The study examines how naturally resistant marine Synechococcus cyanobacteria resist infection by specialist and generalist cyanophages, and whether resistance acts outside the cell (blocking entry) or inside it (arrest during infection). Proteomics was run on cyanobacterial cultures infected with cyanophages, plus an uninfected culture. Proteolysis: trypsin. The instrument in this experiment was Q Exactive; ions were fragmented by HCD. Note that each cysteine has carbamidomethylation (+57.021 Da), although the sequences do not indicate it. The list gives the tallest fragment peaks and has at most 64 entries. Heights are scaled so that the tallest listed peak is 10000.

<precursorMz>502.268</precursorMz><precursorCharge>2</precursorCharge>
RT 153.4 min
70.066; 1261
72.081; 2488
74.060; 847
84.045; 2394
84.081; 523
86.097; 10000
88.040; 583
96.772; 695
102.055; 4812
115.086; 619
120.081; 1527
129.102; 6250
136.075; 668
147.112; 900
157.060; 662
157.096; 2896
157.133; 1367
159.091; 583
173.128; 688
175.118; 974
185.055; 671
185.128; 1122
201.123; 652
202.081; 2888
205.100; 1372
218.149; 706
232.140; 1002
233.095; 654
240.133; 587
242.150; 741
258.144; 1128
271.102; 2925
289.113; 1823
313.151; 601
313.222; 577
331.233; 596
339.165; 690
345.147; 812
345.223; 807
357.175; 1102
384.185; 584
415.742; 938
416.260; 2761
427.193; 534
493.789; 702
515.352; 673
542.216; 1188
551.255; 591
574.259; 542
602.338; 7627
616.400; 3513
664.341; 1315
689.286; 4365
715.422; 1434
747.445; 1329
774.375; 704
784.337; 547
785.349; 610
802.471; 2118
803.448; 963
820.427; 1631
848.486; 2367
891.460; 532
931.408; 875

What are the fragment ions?
imm(L/I) (86.097), imm(W) (159.091), y1 (175.118), b2-NH3 (185.055), b2 (202.081), y2 (232.140), internal ALG (242.150), b3-H2O (271.102), b3 (289.113), y3 (345.223), b4-H2O (384.185), y4 (416.260), y5 (602.338), y6 (715.422)

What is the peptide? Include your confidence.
{"SNSIWALGR": "very high"}
Probable co-eluting peptide: GVTMTALLAK, charge 2, m/z 502.79; its peaks: y1 (147.112), b2 (157.096), y2 (218.149), b3 (258.144), y3 (331.233), y5 (515.352), y6 (616.400), y7 (747.445), y8 (848.486)